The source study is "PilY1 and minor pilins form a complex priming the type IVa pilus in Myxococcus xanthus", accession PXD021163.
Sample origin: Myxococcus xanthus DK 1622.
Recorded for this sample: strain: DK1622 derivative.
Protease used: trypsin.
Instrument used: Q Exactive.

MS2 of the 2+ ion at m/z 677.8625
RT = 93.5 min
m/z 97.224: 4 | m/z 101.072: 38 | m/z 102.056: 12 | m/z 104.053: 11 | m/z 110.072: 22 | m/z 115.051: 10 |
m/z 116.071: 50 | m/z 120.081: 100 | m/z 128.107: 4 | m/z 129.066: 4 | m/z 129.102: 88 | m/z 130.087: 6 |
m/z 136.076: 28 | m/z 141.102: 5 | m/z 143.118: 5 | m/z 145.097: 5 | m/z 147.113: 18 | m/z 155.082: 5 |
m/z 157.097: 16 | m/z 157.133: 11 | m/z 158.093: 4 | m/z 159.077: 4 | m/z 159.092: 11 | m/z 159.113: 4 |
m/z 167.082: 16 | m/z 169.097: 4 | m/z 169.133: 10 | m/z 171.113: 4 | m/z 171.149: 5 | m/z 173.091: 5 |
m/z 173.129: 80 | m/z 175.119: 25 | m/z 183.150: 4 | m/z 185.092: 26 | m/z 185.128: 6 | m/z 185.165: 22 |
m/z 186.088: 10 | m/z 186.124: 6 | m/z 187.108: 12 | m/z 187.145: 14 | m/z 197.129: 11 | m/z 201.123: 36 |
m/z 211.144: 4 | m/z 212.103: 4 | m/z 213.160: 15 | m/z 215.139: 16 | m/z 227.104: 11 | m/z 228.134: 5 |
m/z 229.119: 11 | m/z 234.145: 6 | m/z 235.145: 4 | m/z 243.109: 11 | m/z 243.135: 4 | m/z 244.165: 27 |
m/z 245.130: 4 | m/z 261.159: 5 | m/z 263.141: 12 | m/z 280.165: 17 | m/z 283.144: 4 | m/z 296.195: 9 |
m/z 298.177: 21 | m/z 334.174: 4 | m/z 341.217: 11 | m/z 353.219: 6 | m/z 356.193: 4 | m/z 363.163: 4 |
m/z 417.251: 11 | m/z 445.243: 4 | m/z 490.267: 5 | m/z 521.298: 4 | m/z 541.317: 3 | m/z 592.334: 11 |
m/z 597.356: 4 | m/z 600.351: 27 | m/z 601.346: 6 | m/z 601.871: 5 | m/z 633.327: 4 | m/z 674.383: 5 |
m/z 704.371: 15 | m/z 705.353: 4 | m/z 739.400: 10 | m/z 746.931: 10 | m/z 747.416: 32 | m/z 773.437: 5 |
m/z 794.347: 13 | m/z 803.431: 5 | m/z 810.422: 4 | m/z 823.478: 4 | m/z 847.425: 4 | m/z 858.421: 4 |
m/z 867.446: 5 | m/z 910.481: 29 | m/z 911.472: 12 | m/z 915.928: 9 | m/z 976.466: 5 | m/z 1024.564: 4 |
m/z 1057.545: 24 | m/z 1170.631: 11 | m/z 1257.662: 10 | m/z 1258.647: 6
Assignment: PSLFYFPGLGTR
Reliability: 99%
Calculated monoisotopic mass: 1353.7081 Da
Precursor error: +1.7 ppm
Matched intensity: 31%
Taxon: Myxococcus xanthus
Measured neutral mass: 1353.710 Da
Ion assignments: 120.081 is Imm-F, 136.076 is Imm-Y, 157.097 is a2, 158.093 is y1-17, 167.082 is b2-18, 175.119 is y1, 185.092 is b2, 228.134 is internal-GLG, 280.165 is b3-18, 298.177 is b3, 417.251 is a4, 445.243 is b4, 600.351 is y6, 747.416 is y7, 910.481 is y8, 1057.545 is y9, 1170.631 is y10, 1257.662 is y11